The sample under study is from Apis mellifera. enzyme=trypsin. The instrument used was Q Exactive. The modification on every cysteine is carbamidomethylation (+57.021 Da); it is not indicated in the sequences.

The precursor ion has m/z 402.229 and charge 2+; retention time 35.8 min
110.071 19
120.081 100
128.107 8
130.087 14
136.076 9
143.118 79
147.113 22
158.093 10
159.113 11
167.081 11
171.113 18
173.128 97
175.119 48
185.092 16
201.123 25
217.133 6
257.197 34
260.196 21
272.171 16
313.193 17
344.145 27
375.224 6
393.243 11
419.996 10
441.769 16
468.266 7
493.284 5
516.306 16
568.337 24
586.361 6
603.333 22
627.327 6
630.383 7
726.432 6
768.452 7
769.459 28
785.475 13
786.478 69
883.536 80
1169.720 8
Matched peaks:
- 147.113: y1
- 260.196: y2
- 375.224: y3
- 603.333: y5
- 201.123: b2
- 130.087: y1-NH3
- 173.128: a2
- 344.145: internal IDD
Top candidate: ISIDDIK
ID confidence: about even
Could also be: ISLDDLK - about even
The sequence fits with Ile and with Leu.
Neutral mass: 802.443 Da